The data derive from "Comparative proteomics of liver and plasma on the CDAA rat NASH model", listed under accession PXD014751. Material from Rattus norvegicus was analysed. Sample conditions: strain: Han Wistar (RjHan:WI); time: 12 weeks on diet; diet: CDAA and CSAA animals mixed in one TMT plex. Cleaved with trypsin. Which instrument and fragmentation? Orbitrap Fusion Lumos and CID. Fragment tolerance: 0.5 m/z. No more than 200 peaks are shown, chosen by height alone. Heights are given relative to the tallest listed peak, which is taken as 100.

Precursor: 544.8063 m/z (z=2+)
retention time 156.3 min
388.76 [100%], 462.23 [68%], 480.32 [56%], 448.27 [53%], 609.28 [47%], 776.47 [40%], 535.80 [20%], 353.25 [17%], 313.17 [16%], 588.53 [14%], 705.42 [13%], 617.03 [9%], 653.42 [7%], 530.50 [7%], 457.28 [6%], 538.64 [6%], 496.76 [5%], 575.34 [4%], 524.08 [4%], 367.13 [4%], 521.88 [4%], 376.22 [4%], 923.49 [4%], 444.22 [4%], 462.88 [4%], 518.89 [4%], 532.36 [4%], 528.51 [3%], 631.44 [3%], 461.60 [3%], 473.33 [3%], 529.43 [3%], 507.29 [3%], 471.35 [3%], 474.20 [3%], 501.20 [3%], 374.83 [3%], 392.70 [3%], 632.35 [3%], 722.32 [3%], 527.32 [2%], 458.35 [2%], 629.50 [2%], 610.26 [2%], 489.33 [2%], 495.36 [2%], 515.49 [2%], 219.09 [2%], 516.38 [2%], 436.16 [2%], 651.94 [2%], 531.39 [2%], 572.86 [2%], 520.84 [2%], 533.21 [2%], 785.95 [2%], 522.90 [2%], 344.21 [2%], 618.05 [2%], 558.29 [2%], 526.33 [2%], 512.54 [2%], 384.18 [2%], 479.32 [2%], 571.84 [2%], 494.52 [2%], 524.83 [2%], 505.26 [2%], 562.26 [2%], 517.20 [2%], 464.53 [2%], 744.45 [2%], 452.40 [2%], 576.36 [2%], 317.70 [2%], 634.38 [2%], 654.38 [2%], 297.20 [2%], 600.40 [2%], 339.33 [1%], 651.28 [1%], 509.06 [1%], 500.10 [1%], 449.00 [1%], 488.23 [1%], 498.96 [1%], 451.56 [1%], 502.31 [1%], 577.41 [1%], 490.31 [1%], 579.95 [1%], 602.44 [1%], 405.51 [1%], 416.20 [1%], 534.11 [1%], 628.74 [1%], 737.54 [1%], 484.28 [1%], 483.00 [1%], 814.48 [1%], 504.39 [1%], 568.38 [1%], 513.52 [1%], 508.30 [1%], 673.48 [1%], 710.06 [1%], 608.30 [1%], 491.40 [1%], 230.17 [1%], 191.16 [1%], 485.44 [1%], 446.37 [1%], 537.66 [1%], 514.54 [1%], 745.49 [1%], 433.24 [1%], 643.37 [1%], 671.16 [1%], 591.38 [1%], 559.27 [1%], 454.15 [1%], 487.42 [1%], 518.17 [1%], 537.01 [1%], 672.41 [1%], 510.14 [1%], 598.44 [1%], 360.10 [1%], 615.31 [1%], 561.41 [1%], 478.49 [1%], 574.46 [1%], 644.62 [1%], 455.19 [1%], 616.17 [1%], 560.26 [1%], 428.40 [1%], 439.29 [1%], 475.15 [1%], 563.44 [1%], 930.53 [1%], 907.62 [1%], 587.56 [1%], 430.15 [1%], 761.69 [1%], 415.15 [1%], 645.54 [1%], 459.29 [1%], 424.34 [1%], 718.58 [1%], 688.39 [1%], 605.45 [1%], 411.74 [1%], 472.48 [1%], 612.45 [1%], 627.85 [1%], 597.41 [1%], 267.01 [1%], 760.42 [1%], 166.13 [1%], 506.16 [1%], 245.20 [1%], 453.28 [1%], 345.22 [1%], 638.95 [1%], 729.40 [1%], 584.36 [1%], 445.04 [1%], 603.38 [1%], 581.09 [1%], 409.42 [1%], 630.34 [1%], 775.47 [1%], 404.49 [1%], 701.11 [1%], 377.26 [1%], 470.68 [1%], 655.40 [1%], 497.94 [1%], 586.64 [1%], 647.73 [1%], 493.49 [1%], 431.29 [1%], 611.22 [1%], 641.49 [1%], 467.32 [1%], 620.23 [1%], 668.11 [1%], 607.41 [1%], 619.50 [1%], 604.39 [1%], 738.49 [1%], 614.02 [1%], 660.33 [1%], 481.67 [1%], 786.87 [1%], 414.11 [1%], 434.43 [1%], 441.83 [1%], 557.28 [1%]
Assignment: [TMT6plex]-HIPGAAFF
ID confidence: very high
Modified residues: a TMT 6/10/11-plex tag on the N-terminus | Chemical formula: C51[13C]4H78N11[15N]O11 | Precursor error: -3.4 ppm | Intensity explained: 51% | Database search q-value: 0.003 | Neutral mass: 1087.598 Da
Peak assignments:
313.17: y2
353.25: b5 2+
388.76: b6 2+
462.23: b2-H2O or b7 2+
480.32: b2
535.80: precursor-H2O 2+
609.28: y6
610.26: y6 iso1
705.42: b5
722.32: y7
776.47: b6
923.49: b7